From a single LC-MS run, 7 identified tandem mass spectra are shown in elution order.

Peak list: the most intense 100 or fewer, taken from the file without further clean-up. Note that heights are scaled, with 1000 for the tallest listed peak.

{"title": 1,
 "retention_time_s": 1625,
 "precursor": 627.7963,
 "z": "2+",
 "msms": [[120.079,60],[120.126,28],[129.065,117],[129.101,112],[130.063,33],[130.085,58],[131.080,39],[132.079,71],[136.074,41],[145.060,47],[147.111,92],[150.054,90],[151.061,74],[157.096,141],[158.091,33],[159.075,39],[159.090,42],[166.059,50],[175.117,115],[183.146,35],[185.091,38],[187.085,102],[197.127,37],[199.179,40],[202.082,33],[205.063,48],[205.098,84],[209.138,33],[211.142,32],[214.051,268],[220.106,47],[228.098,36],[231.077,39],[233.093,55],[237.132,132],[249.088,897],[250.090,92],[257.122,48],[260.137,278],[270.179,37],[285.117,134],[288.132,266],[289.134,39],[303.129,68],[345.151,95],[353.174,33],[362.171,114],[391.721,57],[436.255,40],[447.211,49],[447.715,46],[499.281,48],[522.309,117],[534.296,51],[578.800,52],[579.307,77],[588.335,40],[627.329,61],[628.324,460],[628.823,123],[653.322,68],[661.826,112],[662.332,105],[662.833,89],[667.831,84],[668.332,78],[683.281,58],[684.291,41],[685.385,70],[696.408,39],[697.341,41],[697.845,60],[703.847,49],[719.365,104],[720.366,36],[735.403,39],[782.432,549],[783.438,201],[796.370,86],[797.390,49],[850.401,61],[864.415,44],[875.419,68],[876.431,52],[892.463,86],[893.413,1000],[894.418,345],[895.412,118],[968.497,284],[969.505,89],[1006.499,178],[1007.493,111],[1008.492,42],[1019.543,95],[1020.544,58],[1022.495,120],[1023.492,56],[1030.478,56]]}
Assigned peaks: y1 +K 147.111, y6 683.281, y7 +L 796.370, y8 +P 893.413, y8++ 447.211, y9 +I 1006.499, b2 +TM[Oxidation] 249.088, b3 +I 362.171, y1-H2O 129.101, y1-NH3 130.085, b2-CH4SO 185.091, b2-H2O 231.077, b2 isotope 250.090, y8++ isotope 447.715, y8 isotope 894.418
Assignment: TM[Oxidation]IPLGSC[Carbamidomethyl]TMK
Conf.: 0.98

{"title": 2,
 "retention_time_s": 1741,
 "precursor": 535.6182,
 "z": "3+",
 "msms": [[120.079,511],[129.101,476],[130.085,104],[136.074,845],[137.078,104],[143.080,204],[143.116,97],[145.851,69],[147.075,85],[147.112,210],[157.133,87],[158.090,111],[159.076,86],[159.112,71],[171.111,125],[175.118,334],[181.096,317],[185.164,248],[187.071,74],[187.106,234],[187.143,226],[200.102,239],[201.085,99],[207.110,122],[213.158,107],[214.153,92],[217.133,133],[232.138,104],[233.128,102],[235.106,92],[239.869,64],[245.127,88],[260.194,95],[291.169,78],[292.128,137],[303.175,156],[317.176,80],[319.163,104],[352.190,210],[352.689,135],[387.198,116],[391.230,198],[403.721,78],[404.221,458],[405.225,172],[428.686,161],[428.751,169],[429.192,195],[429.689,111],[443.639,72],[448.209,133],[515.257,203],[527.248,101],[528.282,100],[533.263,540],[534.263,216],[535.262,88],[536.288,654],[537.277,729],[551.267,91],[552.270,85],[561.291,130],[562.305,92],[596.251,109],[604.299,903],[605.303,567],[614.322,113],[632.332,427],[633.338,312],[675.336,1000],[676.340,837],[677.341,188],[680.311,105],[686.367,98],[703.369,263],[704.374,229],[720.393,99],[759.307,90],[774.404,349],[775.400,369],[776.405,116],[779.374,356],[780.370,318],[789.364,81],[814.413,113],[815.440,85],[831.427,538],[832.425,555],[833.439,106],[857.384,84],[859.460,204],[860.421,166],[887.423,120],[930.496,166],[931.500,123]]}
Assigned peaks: y1 +R 175.118, y2 +G 232.138, y3 +A 303.175, y4 +T 404.221, y5 +E 533.263, y6 +A 604.299, y7 +A 675.336, y8 +V 774.404, b3 +KST 317.176, b6 +PFA 632.332, b7 +A 703.369, b7++ 352.190, b8 +Q 831.427, b9 +V 930.496, y1-NH3 158.090, y4-NH3 387.198, y5-H2O 515.257, b6-H2O 614.322, internal AA 143.080, internal VA-CO 143.116, internal VA 171.111, internal AQ 200.102, internal AE 201.085, internal PF-CO 217.133, internal PF 245.127, immonium F 120.079, b7++ isotope 352.689, y4 isotope 405.225, y5 isotope 534.263, y5 2nd isotope 535.262, y6 isotope 605.303, b6 isotope 633.338, y7 isotope 676.340, y7 2nd isotope 677.341, b7 isotope 704.374, b8 isotope 832.425, b9 isotope 931.500
Assignment: KSTPFAAQVAAETAGR
Conf.: 0.99

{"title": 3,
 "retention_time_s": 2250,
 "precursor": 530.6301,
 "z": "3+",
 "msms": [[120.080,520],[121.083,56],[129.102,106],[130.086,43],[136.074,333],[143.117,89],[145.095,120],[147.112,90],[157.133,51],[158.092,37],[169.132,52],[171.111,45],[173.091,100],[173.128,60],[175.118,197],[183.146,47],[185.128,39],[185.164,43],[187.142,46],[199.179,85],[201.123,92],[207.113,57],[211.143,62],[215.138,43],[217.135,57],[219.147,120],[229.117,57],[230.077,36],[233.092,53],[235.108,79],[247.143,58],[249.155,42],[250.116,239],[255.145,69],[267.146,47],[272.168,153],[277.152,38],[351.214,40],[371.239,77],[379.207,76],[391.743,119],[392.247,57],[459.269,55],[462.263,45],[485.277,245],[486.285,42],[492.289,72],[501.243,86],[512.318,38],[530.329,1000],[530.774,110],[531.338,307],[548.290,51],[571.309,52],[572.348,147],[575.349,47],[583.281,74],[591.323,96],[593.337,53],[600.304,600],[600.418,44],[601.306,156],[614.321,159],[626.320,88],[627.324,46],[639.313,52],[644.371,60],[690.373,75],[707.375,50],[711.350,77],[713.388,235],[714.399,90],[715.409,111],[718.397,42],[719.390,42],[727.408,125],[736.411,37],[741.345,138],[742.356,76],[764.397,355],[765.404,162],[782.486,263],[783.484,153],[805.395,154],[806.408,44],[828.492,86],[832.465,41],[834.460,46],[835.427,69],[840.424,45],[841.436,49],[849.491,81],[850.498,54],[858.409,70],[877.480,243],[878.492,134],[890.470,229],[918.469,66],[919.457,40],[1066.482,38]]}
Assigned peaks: y1 +R 175.118, y2 +P 272.168, y3 +V 371.239, y4 +N 485.277, y5 +D 600.304, y6 +L 713.388, b2 +GL 171.111, b4 +AH 379.207, b5 +I 492.289, b6 +T 593.337, b8 +GG 707.375, b9 +G 764.397, b10 +L 877.480, y1-NH3 158.092, y2-NH3 255.145, y5-NH3 583.281, a2 143.117, a10 849.491, y4 isotope 486.285, y5 isotope 601.306, b9 isotope 765.404, a10 isotope 850.498
Assignment: GLAHITGGGLLDNVPR
Conf.: 0.99

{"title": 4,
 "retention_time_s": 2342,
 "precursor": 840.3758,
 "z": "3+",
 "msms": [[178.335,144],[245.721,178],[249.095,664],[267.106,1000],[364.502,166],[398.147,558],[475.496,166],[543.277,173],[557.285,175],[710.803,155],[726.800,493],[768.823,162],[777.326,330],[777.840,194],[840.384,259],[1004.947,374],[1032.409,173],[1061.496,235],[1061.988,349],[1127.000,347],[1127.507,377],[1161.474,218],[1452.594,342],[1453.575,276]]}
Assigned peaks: y8 1032.409, y9 +E 1161.474, y12 +PGH 1452.594, y12++ 726.800, y13++ +T 777.326, y17++ 1004.947, y18++ +I 1061.496, y19++ +M 1127.000, b2 +EH 267.106, b3 +M 398.147, y13-NH3++ 768.823, b2-H2O 249.095, y18++ isotope 1061.988, y19++ isotope 1127.507
Assignment: EHMINLLDTPGHEDFSEDTYR
Conf.: 0.90

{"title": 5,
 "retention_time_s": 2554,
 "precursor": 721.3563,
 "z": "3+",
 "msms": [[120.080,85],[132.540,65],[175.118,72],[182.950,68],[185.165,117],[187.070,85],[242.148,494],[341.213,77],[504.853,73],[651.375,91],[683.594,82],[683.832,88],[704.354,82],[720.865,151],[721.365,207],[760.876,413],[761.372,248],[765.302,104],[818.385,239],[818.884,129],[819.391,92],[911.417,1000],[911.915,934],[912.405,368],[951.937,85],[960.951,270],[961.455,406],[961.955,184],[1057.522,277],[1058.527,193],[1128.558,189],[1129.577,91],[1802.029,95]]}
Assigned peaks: y1 +R 175.118, y5 651.375, y9 1057.522, y10 +A 1128.558, y12++ +TH 683.832, y14++ +GP 760.876, y15++ +D 818.385, y17++ +GE 911.417, y18++ +V 960.951, b3 +AGL 242.148, b4 +V 341.213, y18-H2O++ 951.937, internal GE 187.070, immonium F 120.080, y14++ isotope 761.372, y15++ isotope 818.884, y15++ 2nd isotope 819.391, y17++ isotope 911.915, y18++ isotope 961.455, y18++ 2nd isotope 961.955, y9 isotope 1058.527
Assignment: AGLVGEDGPTHAGSFDLSYLR
Conf.: 0.90

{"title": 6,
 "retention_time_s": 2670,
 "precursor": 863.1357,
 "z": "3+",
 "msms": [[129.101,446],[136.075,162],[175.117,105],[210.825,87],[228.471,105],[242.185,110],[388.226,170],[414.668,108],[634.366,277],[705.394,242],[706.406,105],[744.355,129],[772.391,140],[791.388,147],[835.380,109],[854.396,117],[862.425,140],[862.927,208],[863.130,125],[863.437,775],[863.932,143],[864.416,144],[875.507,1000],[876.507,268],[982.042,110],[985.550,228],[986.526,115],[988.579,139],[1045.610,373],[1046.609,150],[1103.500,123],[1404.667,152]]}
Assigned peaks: y1 +R 175.117, y4 +AAA 388.226, y6 +FV 634.366, y7 +A 705.394, y9 +GL 875.507, y10 +I 988.579, y11 +G 1045.610, b2 +LK 242.185, b9 985.550, b16-H2O++ 791.388, parent+++ 863.130, y9 isotope 876.507, y11 isotope 1046.609
Assignment: LKPGM[Oxidation]TIVEPTSGNTGIGLAFVAAAR
Conf.: 0.85

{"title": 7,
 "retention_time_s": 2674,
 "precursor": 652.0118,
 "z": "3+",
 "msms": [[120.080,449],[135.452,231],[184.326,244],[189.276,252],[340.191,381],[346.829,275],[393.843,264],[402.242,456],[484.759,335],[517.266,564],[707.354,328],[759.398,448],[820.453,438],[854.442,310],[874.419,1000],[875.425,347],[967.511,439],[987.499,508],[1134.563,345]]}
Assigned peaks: y4 402.242, y5 +D 517.266, y7 +EI 759.398, y8 +D 874.419, y9 +I 987.499, y10 +F 1134.563, b6 707.354, b7 +I 820.453, b8 +F 967.511, immonium F 120.080, y8 isotope 875.425
Assignment: KHAPC[Carbamidomethyl]IIFIDEIDAVGR
Conf.: 0.90

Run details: The digestion used trypsin. Spectra were recorded on Orbitrap Exploris 480 using HCD fragmentation.